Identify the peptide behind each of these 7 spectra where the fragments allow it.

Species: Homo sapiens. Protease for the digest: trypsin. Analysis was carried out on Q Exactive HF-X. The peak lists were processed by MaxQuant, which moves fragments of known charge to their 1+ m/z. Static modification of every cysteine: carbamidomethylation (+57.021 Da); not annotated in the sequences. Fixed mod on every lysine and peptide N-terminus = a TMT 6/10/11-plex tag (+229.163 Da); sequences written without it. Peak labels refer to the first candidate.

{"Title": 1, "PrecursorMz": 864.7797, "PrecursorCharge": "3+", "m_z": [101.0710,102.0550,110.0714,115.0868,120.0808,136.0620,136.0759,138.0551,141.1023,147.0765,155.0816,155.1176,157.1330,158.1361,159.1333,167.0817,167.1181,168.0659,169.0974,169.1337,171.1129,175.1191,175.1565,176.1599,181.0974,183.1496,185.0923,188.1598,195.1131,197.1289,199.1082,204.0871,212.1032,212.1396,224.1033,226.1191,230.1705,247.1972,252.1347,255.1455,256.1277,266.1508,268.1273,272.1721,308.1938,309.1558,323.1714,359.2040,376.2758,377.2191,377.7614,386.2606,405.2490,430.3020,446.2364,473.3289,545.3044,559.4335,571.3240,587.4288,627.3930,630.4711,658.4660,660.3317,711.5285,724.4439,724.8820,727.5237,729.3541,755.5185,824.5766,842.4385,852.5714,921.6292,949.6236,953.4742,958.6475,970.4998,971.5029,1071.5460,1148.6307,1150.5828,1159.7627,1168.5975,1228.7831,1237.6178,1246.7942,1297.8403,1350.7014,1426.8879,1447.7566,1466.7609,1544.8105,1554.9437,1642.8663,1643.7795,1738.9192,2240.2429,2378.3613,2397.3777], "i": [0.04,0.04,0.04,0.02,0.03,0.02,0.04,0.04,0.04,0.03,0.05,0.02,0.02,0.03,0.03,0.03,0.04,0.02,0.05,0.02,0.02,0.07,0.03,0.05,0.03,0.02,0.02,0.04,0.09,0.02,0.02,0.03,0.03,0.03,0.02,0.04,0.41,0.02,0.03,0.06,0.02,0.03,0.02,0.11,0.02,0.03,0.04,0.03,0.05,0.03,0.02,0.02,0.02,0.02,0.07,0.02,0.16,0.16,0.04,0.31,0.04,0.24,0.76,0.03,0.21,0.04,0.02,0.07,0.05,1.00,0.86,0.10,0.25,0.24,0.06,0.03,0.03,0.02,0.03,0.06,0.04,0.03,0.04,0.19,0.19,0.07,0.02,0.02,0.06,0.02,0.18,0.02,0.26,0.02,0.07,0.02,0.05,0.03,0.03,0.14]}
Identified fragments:
  755.5185 b3
  824.5766 a4
  658.4660 b2
  230.1705 tag ion
  587.4288 b1
  852.5714 b4
  921.6292 a5
  630.4711 a2
  1228.7831 b8-H3PO4
  1168.5975 y11-H3PO4
  559.4335 a1
  545.3044 y5
  272.1721 y2
  842.4385 y8-H3PO4
  195.1131 internal-PP
  446.2364 y4
  175.1191 y1
  727.5237 a3
  255.1455 y2-NH3
  1071.5460 y10-H3PO4
  949.6236 b5
  169.0974 internal-AP
  729.3541 y7-H3PO4
  1159.7627 b7
  101.0710 immonium Q
  167.1181 internal-PP-CO
  141.1023 internal-AP-CO
  660.3317 y6
  167.0817 internal-SP-H2O
  181.0974 internal-PT-H2O
  359.2040 y3
  266.1508 internal-APP
  405.2490 internal-PPPI
  171.1129 internal-PT-CO
  199.1082 internal-PT
  1554.9437 b11-H3PO4
  970.4998 y9-H3PO4
  185.0923 internal-SP
  1426.8879 b10-H3PO4
Rank 1: KAPPPPIS(+79.97)PTQLS(+79.97)DVSSPR
Probability correct: 99%
Other candidates: none
Calculated mass: 2591.3167 Da | Cleavages seen: 12 of 18

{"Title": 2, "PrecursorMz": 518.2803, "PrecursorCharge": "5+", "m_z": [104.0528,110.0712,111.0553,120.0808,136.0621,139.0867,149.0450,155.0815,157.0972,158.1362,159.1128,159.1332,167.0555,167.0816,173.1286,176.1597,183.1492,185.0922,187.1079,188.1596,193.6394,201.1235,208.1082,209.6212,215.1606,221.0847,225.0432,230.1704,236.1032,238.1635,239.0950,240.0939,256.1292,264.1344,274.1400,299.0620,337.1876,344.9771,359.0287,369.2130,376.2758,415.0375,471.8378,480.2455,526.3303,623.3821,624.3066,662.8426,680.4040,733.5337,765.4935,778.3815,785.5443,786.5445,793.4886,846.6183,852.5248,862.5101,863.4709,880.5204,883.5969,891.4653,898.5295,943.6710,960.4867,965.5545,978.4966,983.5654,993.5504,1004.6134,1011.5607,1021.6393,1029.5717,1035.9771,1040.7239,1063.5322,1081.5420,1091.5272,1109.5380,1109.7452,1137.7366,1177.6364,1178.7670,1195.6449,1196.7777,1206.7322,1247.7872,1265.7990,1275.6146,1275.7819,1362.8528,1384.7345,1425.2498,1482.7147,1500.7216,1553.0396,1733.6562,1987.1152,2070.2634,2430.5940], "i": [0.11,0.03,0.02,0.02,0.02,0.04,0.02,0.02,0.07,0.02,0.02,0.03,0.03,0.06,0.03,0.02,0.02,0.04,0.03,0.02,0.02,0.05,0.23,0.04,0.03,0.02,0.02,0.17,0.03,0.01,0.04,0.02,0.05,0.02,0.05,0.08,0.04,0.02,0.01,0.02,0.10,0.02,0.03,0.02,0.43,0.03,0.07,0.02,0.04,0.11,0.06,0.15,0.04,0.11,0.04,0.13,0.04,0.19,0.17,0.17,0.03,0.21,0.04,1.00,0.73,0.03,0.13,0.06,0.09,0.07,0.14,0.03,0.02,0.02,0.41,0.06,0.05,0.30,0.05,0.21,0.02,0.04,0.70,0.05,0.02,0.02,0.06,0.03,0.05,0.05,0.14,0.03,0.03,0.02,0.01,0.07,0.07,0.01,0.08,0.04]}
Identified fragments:
  943.6710 y4
  960.4867 b7-H2O
  526.3303 b3-H3PO4
  1040.7239 y5
  1091.5272 b8-H2O
  1109.7452 y6-H3PO4
  891.4653 b6
  230.1704 tag ion
  880.5204 b7-H3PO4
  863.4709 a6
  778.3815 b5
  1011.5607 b8-H3PO4
  978.4966 b7
  846.6183 y3
  104.0528 immonium M
  733.5337 y2
  376.2758 y1
  624.3066 b3
  157.0972 internal-PS-CO
  167.0816 internal-PS-H2O
  1081.5420 a8
  201.1235 internal-LS
  1109.5380 b8
  1275.6146 b10-H2O
  1195.6449 b10-H3PO4
  793.4886 b6-H3PO4
  680.4040 b5-H3PO4
  185.0922 internal-PS
  173.1286 internal-LS-CO
  623.3821 b4-H3PO4
  155.0815 internal-PG
  193.6394 b1(2+)
  1196.7777 y7-H3PO4
Rank 1: RAS(+79.97)PGLSMPSSS(+79.97)PPIKK
Probability correct: 95%
Other candidates: none
Calculated mass: 2586.3614 Da | Cleavages seen: 11 of 16

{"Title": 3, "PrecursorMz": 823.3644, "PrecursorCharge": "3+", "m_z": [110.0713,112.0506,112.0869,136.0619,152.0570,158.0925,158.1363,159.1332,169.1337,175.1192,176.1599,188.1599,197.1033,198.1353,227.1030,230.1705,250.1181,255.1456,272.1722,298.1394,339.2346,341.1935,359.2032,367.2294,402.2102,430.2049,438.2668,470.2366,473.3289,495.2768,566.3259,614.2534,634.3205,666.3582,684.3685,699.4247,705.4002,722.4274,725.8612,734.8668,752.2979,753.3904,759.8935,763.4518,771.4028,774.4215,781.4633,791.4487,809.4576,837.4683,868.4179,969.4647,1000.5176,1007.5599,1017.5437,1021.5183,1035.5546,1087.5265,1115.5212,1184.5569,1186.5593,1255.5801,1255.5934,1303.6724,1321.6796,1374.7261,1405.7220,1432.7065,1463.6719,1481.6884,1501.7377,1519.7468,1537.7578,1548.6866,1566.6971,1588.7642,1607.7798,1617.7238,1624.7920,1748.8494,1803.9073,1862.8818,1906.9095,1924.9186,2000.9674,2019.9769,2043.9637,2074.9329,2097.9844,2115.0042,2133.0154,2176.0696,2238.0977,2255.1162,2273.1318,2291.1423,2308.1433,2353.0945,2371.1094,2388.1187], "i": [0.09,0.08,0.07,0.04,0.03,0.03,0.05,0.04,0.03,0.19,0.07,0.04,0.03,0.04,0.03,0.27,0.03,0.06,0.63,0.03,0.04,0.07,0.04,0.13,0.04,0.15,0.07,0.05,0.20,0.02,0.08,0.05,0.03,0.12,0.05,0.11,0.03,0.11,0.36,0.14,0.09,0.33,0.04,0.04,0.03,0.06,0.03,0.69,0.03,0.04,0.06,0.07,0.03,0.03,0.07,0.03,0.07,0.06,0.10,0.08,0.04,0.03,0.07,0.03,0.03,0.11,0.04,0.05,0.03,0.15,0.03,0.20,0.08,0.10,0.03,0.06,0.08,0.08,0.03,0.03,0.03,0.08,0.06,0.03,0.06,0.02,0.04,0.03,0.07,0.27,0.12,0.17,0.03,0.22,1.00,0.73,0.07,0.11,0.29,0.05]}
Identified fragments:
  791.4487 b5-H3PO4
  272.1722 y2
  753.3904 y7-H3PO4
  230.1705 tag ion
  1519.7468 b12-H3PO4
  175.1192 y1
  1481.6884 y14-H3PO4
  367.2294 b1
  666.3582 y6-H3PO4
  722.4274 b4
  1115.5212 b7
  110.0713 immonium H
  1184.5569 y11-H3PO4
  1617.7238 b12
  566.3259 b3
  1255.5934 y12-H3PO4
  341.1935 y3-H3PO4
  1017.5437 b7-H3PO4
  112.0869 immonium R-NH3
  438.2668 b2
  868.4179 y8-H3PO4
  1087.5265 a7
  255.1456 y2-NH3
  470.2366 y4-H3PO4
  1186.5593 b8
  339.2346 a1
  1255.5801 b9-H2O
  705.4002 b4-NH3
  1303.6724 b10-H3PO4
  298.1394 internal-PEA
  158.0925 y1-NH3
Rank 1: HAQRS(+79.97)PEASQTDSPVES(+79.97)PR
Probability correct: 55%
Other candidates: HAQRS(+79.97)PEASQTDS(+79.97)PVESPR 45%

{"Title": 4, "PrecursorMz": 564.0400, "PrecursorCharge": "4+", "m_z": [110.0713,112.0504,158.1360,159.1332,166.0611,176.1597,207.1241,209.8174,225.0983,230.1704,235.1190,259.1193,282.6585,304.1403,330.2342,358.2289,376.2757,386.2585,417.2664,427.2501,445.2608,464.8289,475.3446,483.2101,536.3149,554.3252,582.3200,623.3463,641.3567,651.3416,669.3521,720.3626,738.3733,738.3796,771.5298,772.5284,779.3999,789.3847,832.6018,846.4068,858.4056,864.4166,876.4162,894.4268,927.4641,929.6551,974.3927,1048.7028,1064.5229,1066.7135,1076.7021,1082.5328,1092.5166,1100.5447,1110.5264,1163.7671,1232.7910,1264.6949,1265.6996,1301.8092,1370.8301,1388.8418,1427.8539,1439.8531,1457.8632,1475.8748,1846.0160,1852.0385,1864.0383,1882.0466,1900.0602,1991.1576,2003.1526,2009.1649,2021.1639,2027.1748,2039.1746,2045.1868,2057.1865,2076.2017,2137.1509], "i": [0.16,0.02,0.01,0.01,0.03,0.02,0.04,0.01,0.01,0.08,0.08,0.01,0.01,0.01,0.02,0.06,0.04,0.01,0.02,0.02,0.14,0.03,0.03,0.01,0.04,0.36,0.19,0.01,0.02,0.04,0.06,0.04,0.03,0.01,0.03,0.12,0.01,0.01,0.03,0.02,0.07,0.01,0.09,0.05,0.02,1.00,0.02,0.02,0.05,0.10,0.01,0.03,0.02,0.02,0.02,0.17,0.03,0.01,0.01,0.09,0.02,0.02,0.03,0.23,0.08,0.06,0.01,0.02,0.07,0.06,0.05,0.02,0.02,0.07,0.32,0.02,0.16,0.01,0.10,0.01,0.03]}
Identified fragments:
  929.6551 y4
  554.3252 a3
  582.3200 b3
  1163.7671 y6
  110.0713 immonium H
  445.2608 b2
  1066.7135 y5
  230.1704 tag ion
  235.1190 internal-PH
  669.3521 b4
  358.2289 b1
  207.1241 internal-PH-CO
  651.3416 b4-H2O
  376.2757 y1
  832.6018 y3
  1232.7910 y7-H3PO4
  475.3446 y2
  738.3733 b5-H3PO4
  417.2664 a2
  641.3567 a4
  427.2501 b2-H2O
  330.2342 a1
  282.6585 b3-H2O(2+)
  225.0983 internal-SH
Rank 1: QSHSS(+79.97)SS(+79.97)PHPKVK
Probability correct: 45%
Other candidates: QSHSSS(+79.97)S(+79.97)PHPKVK 40%; QSHSS(+79.97)S(+79.97)SPHPKVK 5%

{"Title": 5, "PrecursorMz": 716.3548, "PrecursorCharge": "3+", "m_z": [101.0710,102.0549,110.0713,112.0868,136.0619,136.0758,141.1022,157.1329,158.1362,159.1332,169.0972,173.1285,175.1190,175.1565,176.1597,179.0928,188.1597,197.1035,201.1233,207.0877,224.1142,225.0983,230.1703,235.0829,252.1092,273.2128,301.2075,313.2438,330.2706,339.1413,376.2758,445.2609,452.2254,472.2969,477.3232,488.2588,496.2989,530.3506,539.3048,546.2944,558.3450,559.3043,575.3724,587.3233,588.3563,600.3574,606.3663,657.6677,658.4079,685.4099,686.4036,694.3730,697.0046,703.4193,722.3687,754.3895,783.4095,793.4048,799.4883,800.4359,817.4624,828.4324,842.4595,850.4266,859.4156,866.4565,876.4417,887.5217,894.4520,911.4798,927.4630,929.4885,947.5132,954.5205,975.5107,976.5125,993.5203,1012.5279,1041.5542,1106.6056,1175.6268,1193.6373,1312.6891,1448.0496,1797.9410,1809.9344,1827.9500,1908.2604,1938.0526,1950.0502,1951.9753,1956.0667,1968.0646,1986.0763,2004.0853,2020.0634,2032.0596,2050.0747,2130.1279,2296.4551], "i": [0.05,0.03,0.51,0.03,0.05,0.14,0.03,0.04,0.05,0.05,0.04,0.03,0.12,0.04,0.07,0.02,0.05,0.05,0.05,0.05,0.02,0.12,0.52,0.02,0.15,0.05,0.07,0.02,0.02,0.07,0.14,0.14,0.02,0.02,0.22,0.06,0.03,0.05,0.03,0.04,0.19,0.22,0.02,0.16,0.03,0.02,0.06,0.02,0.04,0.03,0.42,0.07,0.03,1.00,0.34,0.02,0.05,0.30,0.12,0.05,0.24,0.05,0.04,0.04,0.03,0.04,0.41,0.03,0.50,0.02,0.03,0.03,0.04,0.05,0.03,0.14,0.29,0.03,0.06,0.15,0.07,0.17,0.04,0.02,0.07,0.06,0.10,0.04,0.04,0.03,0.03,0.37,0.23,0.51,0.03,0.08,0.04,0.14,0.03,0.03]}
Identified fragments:
  230.1703 tag ion
  686.4036 b5
  558.3450 b4
  445.2609 b3
  175.1190 y1
  799.4883 b6
  301.2075 b1
  530.3506 a4
  101.0710 immonium Q
  273.2128 a1
  842.4595 y8-H3PO4
  658.4079 a5
  929.4885 y9-H3PO4
  112.0868 immonium R-NH3
  600.3574 y5-H3PO4
Rank 1: AGSLQLSSM(+15.99)SAGNSS(+79.97)LRR
Probability correct: 50%
Other candidates: AGSLQLSSM(+15.99)SAGNS(+79.97)SLRR 35%

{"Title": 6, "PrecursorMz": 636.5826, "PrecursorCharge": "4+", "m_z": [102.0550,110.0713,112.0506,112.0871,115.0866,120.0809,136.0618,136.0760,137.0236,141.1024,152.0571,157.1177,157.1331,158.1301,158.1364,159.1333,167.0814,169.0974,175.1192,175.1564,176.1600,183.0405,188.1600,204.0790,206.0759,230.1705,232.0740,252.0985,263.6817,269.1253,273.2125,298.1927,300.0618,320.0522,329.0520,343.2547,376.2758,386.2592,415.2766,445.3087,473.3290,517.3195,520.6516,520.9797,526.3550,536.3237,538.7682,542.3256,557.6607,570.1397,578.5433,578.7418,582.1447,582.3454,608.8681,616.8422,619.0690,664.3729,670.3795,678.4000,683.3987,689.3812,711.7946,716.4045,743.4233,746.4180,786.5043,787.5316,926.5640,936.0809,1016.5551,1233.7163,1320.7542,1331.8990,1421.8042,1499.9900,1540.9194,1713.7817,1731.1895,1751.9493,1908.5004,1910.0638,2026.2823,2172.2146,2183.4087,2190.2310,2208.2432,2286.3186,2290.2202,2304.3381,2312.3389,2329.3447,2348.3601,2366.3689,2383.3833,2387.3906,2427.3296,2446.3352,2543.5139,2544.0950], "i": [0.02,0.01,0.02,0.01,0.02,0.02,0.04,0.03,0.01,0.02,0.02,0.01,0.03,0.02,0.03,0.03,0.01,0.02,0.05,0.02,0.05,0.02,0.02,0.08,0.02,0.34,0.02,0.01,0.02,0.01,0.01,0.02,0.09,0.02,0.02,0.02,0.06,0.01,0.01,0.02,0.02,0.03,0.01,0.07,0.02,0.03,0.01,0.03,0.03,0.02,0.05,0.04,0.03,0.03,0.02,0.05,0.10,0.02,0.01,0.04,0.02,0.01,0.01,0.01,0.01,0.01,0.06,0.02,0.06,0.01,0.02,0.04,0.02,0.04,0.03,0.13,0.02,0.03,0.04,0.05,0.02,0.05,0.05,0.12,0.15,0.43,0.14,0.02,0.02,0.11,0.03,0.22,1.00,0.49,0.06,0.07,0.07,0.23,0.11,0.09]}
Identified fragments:
  230.1705 tag ion
  376.2758 y1
  926.5640 b7-H3PO4
  786.5043 b5
  678.4000 y4
  1233.7163 y7-H3PO4
  517.3195 b3
  1421.8042 y9-H3PO4
  102.0550 immonium E
  1320.7542 y8-H3PO4
  343.2547 b1
  112.0871 immonium R-NH3
Rank 1: LSSLRAS(+79.97)TSKS(+79.97)ESSQK
Probability correct: 60%
Other candidates: LSSLRAS(+79.97)TS(+79.97)KSESSQK 20%

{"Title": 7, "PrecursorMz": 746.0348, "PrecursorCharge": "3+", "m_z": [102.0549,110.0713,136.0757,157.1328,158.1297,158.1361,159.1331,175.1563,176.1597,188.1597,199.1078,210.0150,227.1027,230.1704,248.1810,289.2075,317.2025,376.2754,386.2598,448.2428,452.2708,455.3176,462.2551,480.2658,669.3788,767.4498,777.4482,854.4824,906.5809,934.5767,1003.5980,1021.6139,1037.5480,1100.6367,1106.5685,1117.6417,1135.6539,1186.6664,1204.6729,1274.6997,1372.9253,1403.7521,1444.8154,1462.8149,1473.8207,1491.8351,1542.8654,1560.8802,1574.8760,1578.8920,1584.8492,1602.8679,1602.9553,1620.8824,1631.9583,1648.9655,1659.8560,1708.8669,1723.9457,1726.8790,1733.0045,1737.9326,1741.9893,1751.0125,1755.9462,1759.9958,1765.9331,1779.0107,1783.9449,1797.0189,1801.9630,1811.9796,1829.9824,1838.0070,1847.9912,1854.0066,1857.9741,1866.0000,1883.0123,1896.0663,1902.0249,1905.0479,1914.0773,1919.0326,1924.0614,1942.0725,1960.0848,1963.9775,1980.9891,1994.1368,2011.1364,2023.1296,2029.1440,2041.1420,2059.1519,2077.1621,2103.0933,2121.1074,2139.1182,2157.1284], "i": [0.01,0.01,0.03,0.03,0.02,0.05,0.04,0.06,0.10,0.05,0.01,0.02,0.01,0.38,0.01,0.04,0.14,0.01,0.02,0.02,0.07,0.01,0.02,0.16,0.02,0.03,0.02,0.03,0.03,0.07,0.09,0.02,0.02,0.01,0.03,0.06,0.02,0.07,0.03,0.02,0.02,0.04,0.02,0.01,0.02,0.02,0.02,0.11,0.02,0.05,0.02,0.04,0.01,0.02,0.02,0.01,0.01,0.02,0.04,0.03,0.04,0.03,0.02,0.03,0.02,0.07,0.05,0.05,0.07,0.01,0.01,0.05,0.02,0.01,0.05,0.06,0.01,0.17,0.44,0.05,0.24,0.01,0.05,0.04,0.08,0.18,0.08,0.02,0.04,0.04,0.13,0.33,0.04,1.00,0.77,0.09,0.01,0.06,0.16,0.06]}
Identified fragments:
  230.1704 tag ion
  480.2658 b2
  317.2025 b1
  1003.5980 b5-H2O
  934.5767 b4
  452.2708 a2
  1117.6417 b6-H2O
  289.2075 a1
  1204.6729 b7-H3PO4
  906.5809 a4
  767.4498 y4
  136.0757 immonium Y
  1135.6539 b6
  1021.6139 b5
  462.2551 b2-H2O
  102.0549 immonium E
  1857.9741 b10-H3PO4
Rank 1: SYPKSNS(+79.97)S(+79.97)KEYV
Probability correct: 65%
Other candidates: SYPKS(+79.97)NS(+79.97)SKEYV 10%; SYPKS(+79.97)NSS(+79.97)KEYV 10%